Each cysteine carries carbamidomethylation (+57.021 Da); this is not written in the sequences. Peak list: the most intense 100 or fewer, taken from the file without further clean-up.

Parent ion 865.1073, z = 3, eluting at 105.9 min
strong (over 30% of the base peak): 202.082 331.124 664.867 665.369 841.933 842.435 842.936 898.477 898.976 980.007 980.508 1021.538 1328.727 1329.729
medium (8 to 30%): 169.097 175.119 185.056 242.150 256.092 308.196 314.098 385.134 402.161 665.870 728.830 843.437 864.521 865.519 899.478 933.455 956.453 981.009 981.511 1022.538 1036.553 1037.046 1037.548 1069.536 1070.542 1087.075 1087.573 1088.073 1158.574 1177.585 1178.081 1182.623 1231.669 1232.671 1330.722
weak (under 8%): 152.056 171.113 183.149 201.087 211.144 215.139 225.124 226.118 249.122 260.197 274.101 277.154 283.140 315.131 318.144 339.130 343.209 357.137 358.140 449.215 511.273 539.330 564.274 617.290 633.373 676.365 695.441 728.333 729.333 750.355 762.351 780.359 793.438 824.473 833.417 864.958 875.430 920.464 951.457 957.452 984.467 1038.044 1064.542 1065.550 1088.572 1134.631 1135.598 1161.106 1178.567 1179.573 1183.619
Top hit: GSEFTLYLPAYQAAAGEERPVPAR
Assignment confidence: 99%
Mods: none
Calculated monoisotopic mass: 2592.2973 Da
Precursor mass error: +1.1 ppm
Share of listed intensity explained: 43%
Protein's organism: Ruegeria pomeroyi
Ion assignments: 175.119 -> y1; 343.209 -> y3; 539.330 -> y5; 824.473 -> y7; 841.933 -> y16^2; 898.477 -> y17^2; 980.007 -> y18^2; 1036.553 -> y19^2; 1087.075 -> y20^2; 274.101 -> b3; 1064.542 -> y10-NH3; 833.417 -> y16-NH3^2; 256.092 -> b3-H2O; 617.290 -> b6-H2O; 780.359 -> b7-H2O; 842.435 -> y16^2+i; 842.936 -> y16^2+2i; 843.437 -> y16^2+3i; 898.976 -> y17^2+i; 899.478 -> y17^2+2i; 980.508 -> y18^2+i; 981.009 -> y18^2+2i; 981.511 -> y18^2+3i; 1037.046 -> y19^2+i; 1037.548 -> y19^2+2i; 1038.044 -> y19^2+3i; 1065.550 -> y10-NH3+i; 1087.573 -> y20^2+i; 1088.073 -> y20^2+2i; 1088.572 -> y20^2+3i
Probable co-eluting peptide: SNEAPPLPMEYGALIK, charge 2, m/z 865.44; its peaks: 202.082 -> b2; 260.197 -> y2; 331.124 -> b3; 402.161 -> b4; 1021.538 -> y9; 1231.669 -> y11; 1328.727 -> y12

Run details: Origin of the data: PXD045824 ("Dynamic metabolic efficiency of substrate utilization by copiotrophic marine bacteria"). Organisms in this study: Alteromonas macleodii and Ruegeria pomeroyi DSS-3. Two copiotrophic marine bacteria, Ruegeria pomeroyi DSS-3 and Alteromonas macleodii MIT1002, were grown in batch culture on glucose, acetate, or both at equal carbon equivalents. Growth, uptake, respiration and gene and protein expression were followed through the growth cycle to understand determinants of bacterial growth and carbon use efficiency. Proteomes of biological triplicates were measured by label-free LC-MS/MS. Recorded for this sample: strain: DSS-3; material: cells; medium: glucose + acetate. Proteins were cut into peptides with trypsin. The mass spectrometer was Orbitrap Fusion.